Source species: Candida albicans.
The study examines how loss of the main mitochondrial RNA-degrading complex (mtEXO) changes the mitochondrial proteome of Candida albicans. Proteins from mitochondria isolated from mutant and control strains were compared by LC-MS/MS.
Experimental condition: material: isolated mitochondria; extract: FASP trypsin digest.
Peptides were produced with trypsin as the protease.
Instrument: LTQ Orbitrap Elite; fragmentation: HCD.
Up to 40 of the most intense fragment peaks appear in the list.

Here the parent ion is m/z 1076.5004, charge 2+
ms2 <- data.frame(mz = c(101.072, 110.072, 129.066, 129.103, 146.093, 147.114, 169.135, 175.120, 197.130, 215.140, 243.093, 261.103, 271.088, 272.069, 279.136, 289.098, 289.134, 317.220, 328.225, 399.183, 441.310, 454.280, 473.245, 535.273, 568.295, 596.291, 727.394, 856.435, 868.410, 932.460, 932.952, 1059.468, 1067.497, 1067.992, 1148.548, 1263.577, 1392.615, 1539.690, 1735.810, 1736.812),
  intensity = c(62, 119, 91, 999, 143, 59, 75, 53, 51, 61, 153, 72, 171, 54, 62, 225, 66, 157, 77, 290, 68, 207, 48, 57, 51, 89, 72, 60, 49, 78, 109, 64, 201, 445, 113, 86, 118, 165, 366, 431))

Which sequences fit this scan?
#1 QC[Carbamidomethyl]KPVFEDYEEC[Carbamidomethyl]LHGLK - 99%

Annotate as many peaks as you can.
101.07: a1, 110.07: Imm-H, 129.10: y1-18, 147.11: y1, 169.14: int(PV-28), 197.13: int(PV), 261.10: a2, 271.09: b2-18, 272.07: b2-17, 289.10: b2, 289.13: int(C[Carbamidomethyl]K), 317.22: y3, 399.18: b3-18, 454.28: y4, 473.25: int(PVFE), 596.29: b5-17, 727.39: y6, 856.44: y7, 868.41: y14^2, 932.46: y15^2, 1067.50: p-18^2, 1067.99: p-17^2, 1148.55: y9, 1263.58: y10, 1392.62: y11, 1539.69: y12, 1735.81: y14, 1736.81: y14 M+1

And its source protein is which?
NADH dehydrogenase [ubiquinone] iron-sulfur protein 5 (CAALFM_C303340CA, A0A1D8PJR3), residues 34 to 50.